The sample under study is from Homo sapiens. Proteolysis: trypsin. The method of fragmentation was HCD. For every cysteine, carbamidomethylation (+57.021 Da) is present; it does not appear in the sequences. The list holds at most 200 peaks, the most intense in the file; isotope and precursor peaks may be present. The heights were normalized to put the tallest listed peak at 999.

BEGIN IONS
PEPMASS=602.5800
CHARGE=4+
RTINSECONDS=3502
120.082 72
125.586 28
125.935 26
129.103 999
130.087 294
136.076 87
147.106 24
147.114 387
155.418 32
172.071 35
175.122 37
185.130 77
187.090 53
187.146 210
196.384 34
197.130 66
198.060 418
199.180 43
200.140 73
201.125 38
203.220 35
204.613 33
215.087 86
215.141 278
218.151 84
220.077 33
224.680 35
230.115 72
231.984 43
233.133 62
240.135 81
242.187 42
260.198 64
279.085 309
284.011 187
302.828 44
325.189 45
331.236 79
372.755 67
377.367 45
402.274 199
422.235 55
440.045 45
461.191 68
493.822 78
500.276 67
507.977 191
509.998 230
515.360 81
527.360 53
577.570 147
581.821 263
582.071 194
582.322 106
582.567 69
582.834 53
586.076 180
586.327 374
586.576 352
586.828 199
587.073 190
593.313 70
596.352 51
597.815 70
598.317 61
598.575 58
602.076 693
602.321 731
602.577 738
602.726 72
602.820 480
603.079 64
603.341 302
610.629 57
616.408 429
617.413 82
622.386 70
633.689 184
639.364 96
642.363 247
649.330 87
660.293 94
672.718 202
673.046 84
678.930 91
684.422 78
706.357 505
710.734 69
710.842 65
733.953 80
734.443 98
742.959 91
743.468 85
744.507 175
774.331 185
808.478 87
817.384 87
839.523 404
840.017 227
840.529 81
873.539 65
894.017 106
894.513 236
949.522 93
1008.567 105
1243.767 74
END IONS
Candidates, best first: {"M[Oxidation]MITQGNMQLKELEKTLALAK": "65%", "MM[Oxidation]ITQGNMQLKELEKTLALAK": "35%"}
Protein match: LYR motif-containing protein 2 (LYRM2, Q9NU23)
Location: 67-87
Explained peaks (best match): 129.103 -> y1-H2O | 130.087 -> y1-NH3 | 147.114 -> y1 | 200.140 -> y2-H2O | 201.125 -> y2-NH3 | 215.087 -> b2-CH4SO | 218.151 -> y2 | 279.085 -> b2 | 331.236 -> y3 | 372.755 -> y7²⁺ | 402.274 -> y4 | 493.822 -> y9²⁺ | 500.276 -> int(KELE) | 515.360 -> y5 | 586.576 -> prec-CH4SO⁴⁺ | 586.828 -> prec-CH4SO⁴⁺ M+1 | 596.352 -> y16³⁺ | 602.577 -> prec⁴⁺ | 616.408 -> y6 | 617.413 -> y6 M+1 | 622.386 -> y11²⁺ | 660.293 -> b6-H2O | 672.718 -> y18³⁺ | 678.930 -> y12²⁺ | 733.953 -> y13-H2O²⁺ | 734.443 -> y13-NH3²⁺ | 742.959 -> y13²⁺ | 743.468 -> y13²⁺ M+1 | 744.507 -> y7 | 774.331 -> b7-H2O | 808.478 -> y14²⁺ | 873.539 -> y8 | 894.017 -> y16²⁺ | 949.522 -> y17-NH3²⁺ | 1008.567 -> y18²⁺ | 1243.767 -> y11